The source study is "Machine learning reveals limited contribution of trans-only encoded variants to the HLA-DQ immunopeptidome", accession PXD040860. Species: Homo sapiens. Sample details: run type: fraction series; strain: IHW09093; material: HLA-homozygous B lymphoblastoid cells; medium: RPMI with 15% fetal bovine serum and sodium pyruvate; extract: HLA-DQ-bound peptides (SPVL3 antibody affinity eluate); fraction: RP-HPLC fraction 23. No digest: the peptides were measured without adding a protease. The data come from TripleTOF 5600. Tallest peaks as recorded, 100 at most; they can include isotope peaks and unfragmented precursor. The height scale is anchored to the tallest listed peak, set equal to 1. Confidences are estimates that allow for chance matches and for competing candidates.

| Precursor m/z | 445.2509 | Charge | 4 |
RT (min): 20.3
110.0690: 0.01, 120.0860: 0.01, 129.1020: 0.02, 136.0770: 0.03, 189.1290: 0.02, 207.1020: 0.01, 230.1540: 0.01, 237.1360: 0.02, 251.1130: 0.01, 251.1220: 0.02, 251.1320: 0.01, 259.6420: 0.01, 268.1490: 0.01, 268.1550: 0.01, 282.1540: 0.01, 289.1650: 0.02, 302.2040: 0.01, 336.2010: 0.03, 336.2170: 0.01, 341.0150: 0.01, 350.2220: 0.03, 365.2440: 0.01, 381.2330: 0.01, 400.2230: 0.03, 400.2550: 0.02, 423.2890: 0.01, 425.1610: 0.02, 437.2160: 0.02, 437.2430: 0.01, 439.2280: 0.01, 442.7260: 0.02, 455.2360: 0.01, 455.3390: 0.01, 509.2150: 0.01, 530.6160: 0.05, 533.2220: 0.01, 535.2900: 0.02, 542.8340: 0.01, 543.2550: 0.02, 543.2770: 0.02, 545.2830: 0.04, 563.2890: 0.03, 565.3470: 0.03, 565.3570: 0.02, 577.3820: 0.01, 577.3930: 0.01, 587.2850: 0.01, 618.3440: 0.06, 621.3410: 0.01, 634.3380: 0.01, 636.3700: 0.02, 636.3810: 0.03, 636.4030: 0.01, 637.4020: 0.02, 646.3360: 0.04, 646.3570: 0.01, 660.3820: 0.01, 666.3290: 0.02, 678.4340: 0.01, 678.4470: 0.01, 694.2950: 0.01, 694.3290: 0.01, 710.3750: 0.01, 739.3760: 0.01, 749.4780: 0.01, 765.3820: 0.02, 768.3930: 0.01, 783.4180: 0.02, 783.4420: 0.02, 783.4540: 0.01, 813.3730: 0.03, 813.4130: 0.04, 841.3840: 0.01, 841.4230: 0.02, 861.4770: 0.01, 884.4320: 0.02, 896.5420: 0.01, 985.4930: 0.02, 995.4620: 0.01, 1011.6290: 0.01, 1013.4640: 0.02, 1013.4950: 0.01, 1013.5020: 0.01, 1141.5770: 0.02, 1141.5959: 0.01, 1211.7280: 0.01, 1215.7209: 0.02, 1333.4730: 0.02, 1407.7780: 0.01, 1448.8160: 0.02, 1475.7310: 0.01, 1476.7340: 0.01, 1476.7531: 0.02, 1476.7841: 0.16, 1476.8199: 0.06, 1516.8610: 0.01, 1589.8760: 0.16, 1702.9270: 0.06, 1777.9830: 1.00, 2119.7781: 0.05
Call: RDKYMFATKVVHLLG (prob. 99%)
Modifications: none; Theoretical neutral mass: 1776.9709 Da; Bonds covered: 9 of 14
Fragment ions:
mz,ion
1589.8760,b13
1476.7841,b12
1702.9270,b14
530.6160,b13+++
545.2830,b4-H2O
563.2890,b4
136.0770,imm. Y
336.2010,internal VVH
400.2230,b3
985.4930,a8
1141.5770,b9
637.4020,y6
400.2550,internal ATKV
694.3290,b5
542.8340,y10++
1013.4950,b8
110.0690,imm. H
995.4620,b8-H2O
302.2040,y3
282.1540,b4++
841.3840,b6